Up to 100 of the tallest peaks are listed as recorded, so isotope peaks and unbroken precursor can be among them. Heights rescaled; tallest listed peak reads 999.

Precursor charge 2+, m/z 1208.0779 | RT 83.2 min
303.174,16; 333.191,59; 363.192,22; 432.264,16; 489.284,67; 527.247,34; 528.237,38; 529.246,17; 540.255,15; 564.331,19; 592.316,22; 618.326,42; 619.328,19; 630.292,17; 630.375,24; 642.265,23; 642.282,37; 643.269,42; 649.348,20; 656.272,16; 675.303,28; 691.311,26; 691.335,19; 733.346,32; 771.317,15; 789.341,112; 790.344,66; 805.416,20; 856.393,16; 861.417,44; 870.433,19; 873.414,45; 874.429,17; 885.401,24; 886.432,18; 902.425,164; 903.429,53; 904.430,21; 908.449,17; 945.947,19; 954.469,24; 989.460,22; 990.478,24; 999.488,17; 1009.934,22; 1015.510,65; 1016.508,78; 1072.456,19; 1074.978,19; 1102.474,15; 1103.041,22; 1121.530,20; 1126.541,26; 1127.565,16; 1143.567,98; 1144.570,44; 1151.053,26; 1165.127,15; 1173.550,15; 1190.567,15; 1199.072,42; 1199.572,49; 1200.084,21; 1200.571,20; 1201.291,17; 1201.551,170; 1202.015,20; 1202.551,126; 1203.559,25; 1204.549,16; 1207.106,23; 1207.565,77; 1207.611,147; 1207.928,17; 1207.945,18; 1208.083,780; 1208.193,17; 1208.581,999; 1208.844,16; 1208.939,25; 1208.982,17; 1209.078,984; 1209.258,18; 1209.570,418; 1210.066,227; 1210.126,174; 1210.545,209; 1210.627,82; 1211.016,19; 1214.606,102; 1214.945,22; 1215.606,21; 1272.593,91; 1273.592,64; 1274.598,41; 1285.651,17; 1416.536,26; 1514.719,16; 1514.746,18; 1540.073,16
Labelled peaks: precursor++ M+1 1208.581, precursor++ 1208.083, y10 1201.551, b8 902.425, y10 M+1 1202.551, b7 789.341, b11 1214.606, b10 1143.567, y11 1272.593, b9 M+1 1016.508, y4 489.284, b7 M+1 790.344, b9 1015.510, y11 M+1 1273.592, y2 333.191, b8 M+1 903.429, precursor-H2O++ M+1 1199.572, y7 861.417, b10 M+1 1144.570, y5 618.326, precursor-H2O++ 1199.072, y11 M+2 1274.598, b5 527.247, y6 733.346, int. PSDIDF 675.303, b10-NH3 1126.541, y20++ 1151.053, y10 M+2 1203.559, b8-NH3 885.401, b6 642.265, y8 989.460, precursor-H2O++ M+2 1200.084, b8 M+2 904.430, b11 M+1 1215.606, y5 M+1 619.328, a8 874.429, y3 432.264
Leading candidate: NPSDIDFILQAPDQQDEGVWK
Reliability: confident, 99%
Mods: none; Molecular formula: C107H159N27O37; Calculated mass: 2414.1390 Da; Mass error: +0.9 ppm; Intensity explained: 52%; Cleavages seen: 15 of 20; Measured neutral mass: 2414.141 Da

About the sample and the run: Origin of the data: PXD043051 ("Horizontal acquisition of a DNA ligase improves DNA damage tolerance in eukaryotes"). Organism(s): Adineta vaga. Proteins were digested with trypsin. Measured on timsTOF Pro.